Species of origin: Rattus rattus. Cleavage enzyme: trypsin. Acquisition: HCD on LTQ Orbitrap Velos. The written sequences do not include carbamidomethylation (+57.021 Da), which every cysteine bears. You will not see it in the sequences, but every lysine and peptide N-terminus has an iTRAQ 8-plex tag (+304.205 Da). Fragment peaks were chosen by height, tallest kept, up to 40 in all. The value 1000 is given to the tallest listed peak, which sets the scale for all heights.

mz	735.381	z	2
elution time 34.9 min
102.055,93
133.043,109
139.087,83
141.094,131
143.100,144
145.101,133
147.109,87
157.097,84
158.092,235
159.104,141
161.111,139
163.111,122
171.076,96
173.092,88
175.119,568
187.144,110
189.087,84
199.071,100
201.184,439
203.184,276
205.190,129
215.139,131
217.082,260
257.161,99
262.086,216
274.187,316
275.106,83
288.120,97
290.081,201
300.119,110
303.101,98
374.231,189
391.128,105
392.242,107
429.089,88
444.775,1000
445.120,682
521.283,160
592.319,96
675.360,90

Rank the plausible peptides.
SEATLTCEVR
Chance of being right: 99%
Other contenders: none in contention

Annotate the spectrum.
175.119  y1
274.187  y2
158.092  y1-NH3
521.283  b2
133.043  immonium C(cam)
392.242  b1
391.128  int TCE
257.161  y2-NH3
592.319  b3
102.055  immonium E
675.360  b4-H2O

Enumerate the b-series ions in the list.
b1, b2 and b3.

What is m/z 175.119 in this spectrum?
The signal at m/z 175.119 corresponds to y1, namely the last residue (R), charge 1+.

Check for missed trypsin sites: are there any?
Missed sites: 0.